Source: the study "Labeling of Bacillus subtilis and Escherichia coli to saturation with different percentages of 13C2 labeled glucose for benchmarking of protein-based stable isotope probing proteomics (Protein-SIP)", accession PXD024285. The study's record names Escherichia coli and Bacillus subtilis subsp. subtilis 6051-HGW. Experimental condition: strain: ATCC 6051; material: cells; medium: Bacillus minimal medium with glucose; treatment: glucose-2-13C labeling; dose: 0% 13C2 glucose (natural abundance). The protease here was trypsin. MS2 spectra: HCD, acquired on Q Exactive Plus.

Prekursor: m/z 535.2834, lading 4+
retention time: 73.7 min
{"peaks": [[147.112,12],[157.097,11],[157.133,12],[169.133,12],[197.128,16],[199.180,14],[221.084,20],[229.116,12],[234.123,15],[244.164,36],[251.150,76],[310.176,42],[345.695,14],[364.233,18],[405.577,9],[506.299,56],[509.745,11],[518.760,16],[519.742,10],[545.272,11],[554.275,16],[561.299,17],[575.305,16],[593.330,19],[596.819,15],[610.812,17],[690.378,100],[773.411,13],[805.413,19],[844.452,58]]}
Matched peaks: y1 = 147.11, int PV-CO = 169.13, int PV = 197.13, int LD = 229.12, b2 = 251.15, y2 = 310.18, y6(2+) = 345.70, b3 = 364.23, y4 = 506.30, b10-H2O(2+) = 509.75, b10(2+) = 518.76, b11(2+) = 575.31, y5 = 593.33, b12(2+) = 610.81, y6 = 690.38, b15(2+) = 773.41, y7 = 805.41
Possible sequences:
  LHLDGKDGAELALDPSPVYK, probability 99%
Formula: C96H152N24O31
Precursor error: -0.5 ppm
Explained intensity: 66%
Bonds covered: 11 of 19
Protein: tRNA nuclease WapA (wapA, Q07833)
Order not fixed by the main ion series: L1-H2, D4-E10, P17-V18